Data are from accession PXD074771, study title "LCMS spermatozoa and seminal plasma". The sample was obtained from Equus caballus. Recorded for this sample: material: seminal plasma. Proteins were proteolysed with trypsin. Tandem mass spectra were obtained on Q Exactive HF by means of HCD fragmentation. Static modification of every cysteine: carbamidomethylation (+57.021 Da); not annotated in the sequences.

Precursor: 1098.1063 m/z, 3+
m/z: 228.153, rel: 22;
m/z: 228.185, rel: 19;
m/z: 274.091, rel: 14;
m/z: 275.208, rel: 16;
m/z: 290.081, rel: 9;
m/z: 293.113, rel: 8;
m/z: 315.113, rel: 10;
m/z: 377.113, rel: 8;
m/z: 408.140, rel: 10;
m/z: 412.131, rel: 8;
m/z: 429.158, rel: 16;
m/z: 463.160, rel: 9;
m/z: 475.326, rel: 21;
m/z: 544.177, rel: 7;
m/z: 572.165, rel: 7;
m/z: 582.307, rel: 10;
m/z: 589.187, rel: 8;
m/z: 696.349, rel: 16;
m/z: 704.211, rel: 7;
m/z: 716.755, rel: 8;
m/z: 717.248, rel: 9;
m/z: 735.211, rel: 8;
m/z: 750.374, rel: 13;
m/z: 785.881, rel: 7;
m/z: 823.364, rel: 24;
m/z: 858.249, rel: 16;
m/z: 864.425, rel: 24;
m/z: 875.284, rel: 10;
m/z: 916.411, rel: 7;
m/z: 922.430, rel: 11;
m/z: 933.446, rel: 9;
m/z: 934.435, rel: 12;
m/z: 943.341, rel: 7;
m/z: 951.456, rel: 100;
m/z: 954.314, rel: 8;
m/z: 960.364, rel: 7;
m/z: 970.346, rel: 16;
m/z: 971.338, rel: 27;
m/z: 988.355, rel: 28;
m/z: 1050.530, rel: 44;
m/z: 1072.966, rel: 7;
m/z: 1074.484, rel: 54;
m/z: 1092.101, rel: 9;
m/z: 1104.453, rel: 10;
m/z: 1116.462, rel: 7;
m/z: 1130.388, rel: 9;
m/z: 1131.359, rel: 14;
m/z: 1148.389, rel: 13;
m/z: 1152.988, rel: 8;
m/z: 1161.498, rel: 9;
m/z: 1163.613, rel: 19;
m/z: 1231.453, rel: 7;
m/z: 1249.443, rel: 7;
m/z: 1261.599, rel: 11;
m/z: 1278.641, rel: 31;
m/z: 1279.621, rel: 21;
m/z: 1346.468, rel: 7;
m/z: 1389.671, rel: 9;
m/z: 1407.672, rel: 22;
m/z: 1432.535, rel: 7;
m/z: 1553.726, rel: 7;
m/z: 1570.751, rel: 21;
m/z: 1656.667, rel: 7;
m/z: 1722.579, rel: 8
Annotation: [(275.208, "y2"), (290.081, "internal CE"), (293.113, "internal EY"), (315.113, "b3"), (377.113, "internal SCE"), (408.140, "internal YED"), (412.131, "b4-NH3"), (429.158, "b4"), (475.326, "y4"), (572.165, "b5-NH3"), (582.307, "y10 2+"), (589.187, "b5"), (704.211, "b6"), (750.374, "y6"), (785.881, "y13 2+"), (858.249, "b8-NH3"), (864.425, "y7"), (875.284, "b8"), (933.446, "y8-H2O"), (934.435, "y8-NH3"), (951.456, "y8"), (960.364, "a9"), (970.346, "b9-H2O"), (971.338, "b9-NH3"), (988.355, "b9"), (1050.530, "y9"), (1072.966, "y18 2+"), (1092.101, "precursor-H2O 3+"), (1130.388, "b10-H2O"), (1131.359, "b10-NH3"), (1148.389, "b10"), (1152.988, "y19 2+"), (1163.613, "y10"), (1231.453, "b11-H2O"), (1249.443, "b11"), (1261.599, "y11-NH3"), (1278.641, "y11"), (1346.468, "b12"), (1389.671, "y12-H2O"), (1407.672, "y12"), (1553.726, "y13-NH3"), (1570.751, "y13"), (1722.579, "b15")]
Match: CPGNCDNGLCTN(-17.03)SCEYEDLVSNCDSLKK (prob. 70%) or something unlisted (prob. 30%)
Observed mass: 3291.297 Da